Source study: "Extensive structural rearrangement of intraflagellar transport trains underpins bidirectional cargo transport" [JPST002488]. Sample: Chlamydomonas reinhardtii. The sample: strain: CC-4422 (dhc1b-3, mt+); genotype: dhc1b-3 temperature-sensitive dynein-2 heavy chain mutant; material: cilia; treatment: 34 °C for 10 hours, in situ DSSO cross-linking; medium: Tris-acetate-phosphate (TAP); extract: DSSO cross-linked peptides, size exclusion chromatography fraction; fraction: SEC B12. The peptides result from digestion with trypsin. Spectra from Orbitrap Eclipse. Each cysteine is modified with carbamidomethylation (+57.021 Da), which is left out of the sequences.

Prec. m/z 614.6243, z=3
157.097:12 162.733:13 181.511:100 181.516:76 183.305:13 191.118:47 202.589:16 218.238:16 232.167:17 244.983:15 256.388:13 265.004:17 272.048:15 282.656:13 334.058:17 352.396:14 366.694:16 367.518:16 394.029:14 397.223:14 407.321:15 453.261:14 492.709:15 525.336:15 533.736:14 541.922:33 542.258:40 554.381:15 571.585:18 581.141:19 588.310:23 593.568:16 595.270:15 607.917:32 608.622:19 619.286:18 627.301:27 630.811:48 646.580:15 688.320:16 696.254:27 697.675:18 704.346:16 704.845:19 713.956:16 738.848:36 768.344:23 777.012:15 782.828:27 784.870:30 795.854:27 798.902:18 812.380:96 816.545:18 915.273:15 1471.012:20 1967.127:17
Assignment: AFFTDKRENNPEMSR - strong, 90%
Modifications: none; Calculated monoisotopic mass: 1840.8526 Da; Precursor mass error: -0.8 ppm; Share of listed intensity explained: 26%; Bond coverage: 5 of 14; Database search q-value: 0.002; Stretches of unproven order: A1-F2, K6-N10, P11-R15
Assignments: 191.118: a2+ | 541.922: y13+++ | 542.258: y13+++ M+1 | 608.622: precursor-H2O+++ | 619.286: y5+ | 630.811: y10++ | 688.320: y11++ | 738.848: y12++ | 812.380: y13++